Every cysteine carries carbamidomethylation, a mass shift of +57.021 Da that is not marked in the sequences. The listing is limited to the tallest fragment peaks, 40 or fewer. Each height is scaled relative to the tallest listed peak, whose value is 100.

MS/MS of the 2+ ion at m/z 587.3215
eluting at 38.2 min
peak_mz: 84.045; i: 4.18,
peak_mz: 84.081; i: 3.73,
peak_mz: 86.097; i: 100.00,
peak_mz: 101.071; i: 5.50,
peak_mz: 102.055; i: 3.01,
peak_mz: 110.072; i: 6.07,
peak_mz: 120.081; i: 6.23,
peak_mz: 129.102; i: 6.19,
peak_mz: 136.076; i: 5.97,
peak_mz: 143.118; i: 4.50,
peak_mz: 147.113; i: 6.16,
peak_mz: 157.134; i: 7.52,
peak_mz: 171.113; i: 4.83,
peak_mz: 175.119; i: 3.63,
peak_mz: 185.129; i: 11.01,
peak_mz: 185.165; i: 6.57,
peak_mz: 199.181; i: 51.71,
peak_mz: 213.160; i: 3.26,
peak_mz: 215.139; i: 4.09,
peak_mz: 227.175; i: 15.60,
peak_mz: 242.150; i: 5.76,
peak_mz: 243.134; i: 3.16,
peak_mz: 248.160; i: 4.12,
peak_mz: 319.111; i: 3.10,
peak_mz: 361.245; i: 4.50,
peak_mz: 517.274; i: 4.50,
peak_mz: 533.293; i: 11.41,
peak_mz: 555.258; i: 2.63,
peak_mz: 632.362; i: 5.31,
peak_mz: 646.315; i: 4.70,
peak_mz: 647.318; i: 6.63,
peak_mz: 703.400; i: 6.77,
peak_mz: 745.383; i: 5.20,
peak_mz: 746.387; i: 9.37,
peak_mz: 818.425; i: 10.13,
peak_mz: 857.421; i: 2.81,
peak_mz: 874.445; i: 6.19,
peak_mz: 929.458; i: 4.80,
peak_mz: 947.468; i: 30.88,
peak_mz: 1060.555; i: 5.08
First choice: IIEN[Deamidated]AVGDLTK
Estimated confidence: 99%
Also possible: n/a
Modifications: deamidation on N4
Formula: C51H88N12O19
Calculated mass: 1172.6289 Da
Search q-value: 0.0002
Observed mass: 1172.628 Da
Peak identities: 86.097 -> L/I immonium | 199.181 -> a2 | 947.468 -> y9 | 227.175 -> b2 | 533.293 -> y5 | 818.425 -> y8 | 703.400 -> y7 | 129.102 -> y1-H2O | 147.113 -> y1 | 632.362 -> y6 | 1060.555 -> y10 | 171.113 -> internal-AV | 929.458 -> y9-H2O | 361.245 -> y3 | 143.118 -> internal-AV-CO | 84.045 -> E-H2O immonium | 248.160 -> y2 | 215.139 -> internal-LT | 84.081 -> K-NH3 immonium | 243.134 -> internal-IE | 102.055 -> E immonium

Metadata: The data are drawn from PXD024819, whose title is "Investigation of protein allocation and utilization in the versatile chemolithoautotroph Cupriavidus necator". This one is from Cupriavidus necator H16. Experimental condition: strain: H16 (DSM 428); genome: GCA_000009285.2; material: whole cells; setting: chemostat steady state; medium: minimal medium, ammonium limitation (fructose carbon source); dilution rate: 0.25 per hour. enzyme=trypsin. The spectra come from Q Exactive HF, and fragmentation was by HCD.